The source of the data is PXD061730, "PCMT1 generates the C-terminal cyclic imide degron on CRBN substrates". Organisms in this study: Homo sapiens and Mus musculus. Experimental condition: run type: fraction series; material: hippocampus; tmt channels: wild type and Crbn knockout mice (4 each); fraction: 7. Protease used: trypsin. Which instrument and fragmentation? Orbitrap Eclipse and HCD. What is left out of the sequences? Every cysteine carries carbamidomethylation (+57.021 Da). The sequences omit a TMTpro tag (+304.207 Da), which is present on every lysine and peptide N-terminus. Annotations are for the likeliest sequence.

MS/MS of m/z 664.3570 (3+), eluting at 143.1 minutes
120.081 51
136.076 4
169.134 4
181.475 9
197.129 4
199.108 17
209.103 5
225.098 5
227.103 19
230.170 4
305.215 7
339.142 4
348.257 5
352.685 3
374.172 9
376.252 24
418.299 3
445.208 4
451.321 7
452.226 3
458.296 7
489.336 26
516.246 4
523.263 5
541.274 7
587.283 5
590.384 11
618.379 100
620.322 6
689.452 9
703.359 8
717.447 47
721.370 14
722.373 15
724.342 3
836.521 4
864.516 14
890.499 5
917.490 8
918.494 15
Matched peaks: 541.274 y5, 376.252 b1 +A, 489.336 b2 +L, 618.379 b3 +E, 717.447 b4 +V, 864.516 b5 +F, 523.263 y5-18, 348.257 a1, 590.384 a3, 689.452 a4, 836.521 a5, 199.108 int PE-28, 209.103 int AH, 225.098 int HS, 227.103 int PE, 339.142 int HSN, 374.172 int FPE, 445.208 int PEFA, 452.226 int HSNL, 516.246 int PEFAA, 587.283 int PEFAAA, 120.081 Imm-F, 305.215 cleaved tag
Proposed peptide: ALEVFPEFAAAHSNLA
Chance of being right: 90%
Modifications: only the fixed ones; Chemical formula: C86[13C]7H140N20[15N]2O26; Intensity explained: 76%; Bonds covered: 6 of 15; Neutral mass: 1990.049 Da; Cleavage: one end was not made by the enzyme